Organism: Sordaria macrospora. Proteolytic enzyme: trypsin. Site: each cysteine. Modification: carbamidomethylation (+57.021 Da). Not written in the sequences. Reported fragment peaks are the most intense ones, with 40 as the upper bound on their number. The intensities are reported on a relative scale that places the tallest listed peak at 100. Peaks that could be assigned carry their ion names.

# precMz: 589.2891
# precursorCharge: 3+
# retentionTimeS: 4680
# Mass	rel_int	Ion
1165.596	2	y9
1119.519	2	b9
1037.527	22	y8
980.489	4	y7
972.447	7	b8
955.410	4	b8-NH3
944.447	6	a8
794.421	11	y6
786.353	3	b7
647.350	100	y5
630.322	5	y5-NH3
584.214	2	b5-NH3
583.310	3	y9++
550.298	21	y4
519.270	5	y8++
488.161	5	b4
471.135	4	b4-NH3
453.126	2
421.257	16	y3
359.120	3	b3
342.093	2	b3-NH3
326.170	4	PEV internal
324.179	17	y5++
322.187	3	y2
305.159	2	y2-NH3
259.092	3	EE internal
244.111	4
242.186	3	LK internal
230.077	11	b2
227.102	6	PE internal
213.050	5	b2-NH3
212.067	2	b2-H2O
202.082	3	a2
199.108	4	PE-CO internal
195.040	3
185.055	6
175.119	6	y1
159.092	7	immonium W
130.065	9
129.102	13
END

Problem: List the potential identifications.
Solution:
1) DNEELKGWFPEVFR (almost certain, 99%)

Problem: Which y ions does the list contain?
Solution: y1, y2, y3, y4, y5, y6, y7, y8 and y9.